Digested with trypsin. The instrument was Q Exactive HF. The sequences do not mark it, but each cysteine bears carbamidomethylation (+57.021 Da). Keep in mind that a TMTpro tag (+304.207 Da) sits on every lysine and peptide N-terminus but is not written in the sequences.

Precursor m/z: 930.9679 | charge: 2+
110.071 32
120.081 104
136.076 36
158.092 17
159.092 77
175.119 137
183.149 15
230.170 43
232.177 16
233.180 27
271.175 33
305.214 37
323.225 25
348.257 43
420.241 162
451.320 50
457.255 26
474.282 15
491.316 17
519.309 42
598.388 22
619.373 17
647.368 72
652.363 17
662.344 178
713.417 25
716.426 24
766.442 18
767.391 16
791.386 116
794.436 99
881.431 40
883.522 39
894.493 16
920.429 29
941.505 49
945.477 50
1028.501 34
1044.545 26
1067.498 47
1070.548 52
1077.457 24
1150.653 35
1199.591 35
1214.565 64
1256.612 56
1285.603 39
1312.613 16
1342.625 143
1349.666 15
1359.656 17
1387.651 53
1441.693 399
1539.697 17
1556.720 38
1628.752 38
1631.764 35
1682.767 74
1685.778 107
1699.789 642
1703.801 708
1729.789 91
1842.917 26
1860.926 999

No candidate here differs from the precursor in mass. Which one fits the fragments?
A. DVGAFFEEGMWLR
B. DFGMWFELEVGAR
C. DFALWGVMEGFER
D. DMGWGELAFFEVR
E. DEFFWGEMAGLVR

A

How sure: 99%
Annotated peaks: 120.081 (immonium F); 158.092 (y1-NH3+); 159.092 (immonium W); 175.119 (y1+); 271.175 (y2-NH3+); 305.214 (whole tag); 420.241 (b1+); 457.255 (y3-NH3+); 474.282 (y3+); 491.316 (a2+); 519.309 (b2+); 619.373 (a4+); 647.368 (b4+); 662.344 (y5+); 766.442 (a5+); 791.386 (y6+); 794.436 (b5+); 920.429 (y7+); 941.505 (b6+); 1067.498 (y8+); 1070.548 (b7+); 1199.591 (b8+); 1214.565 (y9+); 1256.612 (b9+); 1285.603 (y10+); 1342.625 (y11+); 1359.656 (a10+); 1387.651 (b10+); 1441.693 (y12+); 1860.926 (precursor+)